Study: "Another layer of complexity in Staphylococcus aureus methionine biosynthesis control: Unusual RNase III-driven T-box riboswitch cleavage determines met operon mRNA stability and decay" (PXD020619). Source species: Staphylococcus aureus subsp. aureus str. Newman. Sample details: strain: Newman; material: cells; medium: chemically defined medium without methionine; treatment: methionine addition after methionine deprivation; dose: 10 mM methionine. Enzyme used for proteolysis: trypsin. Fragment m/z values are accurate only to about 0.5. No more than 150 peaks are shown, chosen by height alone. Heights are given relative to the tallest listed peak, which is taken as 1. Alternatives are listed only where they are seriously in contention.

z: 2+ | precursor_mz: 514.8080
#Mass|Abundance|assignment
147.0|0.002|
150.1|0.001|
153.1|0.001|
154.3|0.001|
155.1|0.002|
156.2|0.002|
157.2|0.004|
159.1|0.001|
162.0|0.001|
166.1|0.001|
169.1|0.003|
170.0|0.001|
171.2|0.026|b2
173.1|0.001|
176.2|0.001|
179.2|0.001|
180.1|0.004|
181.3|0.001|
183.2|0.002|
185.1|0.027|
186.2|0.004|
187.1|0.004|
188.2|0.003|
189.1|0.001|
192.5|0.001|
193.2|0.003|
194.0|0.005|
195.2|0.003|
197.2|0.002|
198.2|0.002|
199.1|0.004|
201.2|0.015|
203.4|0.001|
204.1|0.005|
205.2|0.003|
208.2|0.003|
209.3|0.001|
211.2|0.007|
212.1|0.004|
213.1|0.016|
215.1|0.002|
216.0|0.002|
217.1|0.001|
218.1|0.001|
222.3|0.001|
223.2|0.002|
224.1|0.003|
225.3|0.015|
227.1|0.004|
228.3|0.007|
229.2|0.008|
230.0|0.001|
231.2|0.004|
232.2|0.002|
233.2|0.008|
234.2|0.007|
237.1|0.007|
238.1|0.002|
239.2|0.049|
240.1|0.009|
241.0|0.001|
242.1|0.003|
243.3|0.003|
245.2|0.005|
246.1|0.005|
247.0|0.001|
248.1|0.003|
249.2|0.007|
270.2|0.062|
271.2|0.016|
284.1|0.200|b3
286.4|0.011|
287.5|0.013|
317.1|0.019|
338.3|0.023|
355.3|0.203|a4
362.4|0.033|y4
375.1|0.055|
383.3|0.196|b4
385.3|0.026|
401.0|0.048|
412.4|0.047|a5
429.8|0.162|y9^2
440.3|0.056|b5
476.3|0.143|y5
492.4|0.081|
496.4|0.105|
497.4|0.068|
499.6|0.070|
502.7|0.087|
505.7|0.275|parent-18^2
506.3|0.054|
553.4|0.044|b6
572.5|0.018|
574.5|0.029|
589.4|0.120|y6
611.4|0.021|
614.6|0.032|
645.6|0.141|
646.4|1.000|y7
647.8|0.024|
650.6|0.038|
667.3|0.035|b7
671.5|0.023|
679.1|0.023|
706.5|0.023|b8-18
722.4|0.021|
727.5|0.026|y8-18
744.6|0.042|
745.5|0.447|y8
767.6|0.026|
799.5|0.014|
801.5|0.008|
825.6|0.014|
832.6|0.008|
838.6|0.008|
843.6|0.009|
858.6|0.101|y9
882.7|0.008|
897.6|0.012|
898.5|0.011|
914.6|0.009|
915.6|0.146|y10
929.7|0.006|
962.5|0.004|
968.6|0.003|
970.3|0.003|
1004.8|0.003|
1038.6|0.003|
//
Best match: IGLVGINGTGK
Probability correct: 99%
PTMs: none | Formula: C45H81N13O14 | Cleavages seen: 7 of 10 | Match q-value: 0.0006 | Protein match: ABC transporter, ATP-binding protein (NWMN_0688, A0A0H3K7H8) | Residues: 34-44 | Species: Staphylococcus aureus | Observed mass: 1027.601 Da